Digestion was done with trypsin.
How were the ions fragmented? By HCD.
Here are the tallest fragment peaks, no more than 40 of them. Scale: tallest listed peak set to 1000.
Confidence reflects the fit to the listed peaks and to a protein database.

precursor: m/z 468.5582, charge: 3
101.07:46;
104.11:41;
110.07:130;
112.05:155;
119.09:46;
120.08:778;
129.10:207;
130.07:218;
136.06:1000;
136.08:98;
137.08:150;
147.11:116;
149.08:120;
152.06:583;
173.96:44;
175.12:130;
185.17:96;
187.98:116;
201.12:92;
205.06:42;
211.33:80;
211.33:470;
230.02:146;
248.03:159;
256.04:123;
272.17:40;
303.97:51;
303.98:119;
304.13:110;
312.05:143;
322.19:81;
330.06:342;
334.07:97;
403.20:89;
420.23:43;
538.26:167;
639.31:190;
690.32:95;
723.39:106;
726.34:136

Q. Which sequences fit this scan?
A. {"VGM(+15.99)VQFSTSEFR": "99%"}

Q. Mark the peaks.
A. 120.08 is immonium F, 129.10 is a2, 639.31 is y5, 538.26 is y4, 726.34 is y6, 175.12 is y1, 304.13 is b3, 403.20 is b4, 322.19 is y2, 101.07 is immonium Q

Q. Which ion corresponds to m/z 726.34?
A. The ion y6 gives the peak at m/z 726.34; it corresponds to the last 6 residues (STSEFR), charge 1+.